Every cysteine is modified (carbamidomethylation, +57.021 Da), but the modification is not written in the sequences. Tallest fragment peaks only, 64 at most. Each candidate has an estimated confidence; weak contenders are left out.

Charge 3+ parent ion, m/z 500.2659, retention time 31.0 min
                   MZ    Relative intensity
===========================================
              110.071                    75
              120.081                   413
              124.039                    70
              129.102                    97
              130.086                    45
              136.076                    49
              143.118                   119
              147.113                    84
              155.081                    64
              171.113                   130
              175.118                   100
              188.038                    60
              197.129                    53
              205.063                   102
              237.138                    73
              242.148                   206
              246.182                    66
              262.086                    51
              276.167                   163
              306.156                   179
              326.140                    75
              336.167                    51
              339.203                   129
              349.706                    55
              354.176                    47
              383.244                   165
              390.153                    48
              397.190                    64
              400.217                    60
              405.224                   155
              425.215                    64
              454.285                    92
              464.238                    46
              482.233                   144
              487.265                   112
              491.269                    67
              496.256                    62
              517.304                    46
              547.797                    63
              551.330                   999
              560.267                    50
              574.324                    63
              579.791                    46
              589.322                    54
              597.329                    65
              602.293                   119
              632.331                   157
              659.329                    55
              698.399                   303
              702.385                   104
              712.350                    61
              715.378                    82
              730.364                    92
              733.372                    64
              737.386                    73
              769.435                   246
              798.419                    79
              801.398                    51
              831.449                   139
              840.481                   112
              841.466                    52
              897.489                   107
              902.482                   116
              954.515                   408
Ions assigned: imm. H at 110.071; imm. F at 120.081; y1-H2O at 129.102; y1-NH3 at 130.086; int(GI-CO) at 143.118; y1 at 147.113; int(GI) at 171.113; int(GM[+15.9949]) at 205.063; int(HV) at 237.138; b3 at 242.148; y2 at 246.182; int(GM[+15.9949]G) at 262.086; y5^2 at 276.167; int(PAH) at 306.156; y6^2 at 349.706; y3 at 383.244; int(PAHV) at 405.224; y4 at 454.285; y5 at 551.330; y12^2 at 579.791; b7 at 602.293; b8 at 659.329; y6 at 698.399; b9-H2O at 712.350; b9 at 730.364; y7 at 769.435; b10 at 801.398; y8 at 840.481; y9 at 897.489; y10 at 954.515
Proposed peptide: AGIVGM[+15.9949]GGAAFPAHVK
Match confidence: secure
Calculated mass: 1497.7762 Da
Mass error: -0.2 ppm
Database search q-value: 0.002
Residues the ladder does not order: A1-I3, G5-M6

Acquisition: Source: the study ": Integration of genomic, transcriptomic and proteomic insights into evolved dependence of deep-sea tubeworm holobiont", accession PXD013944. Experimental condition: organism: Paraescarpia echinospica with endosymbiont; material: trophosome; setting: deep-sea cold seep. Enzyme: trypsin. MS instrument: LTQ Orbitrap.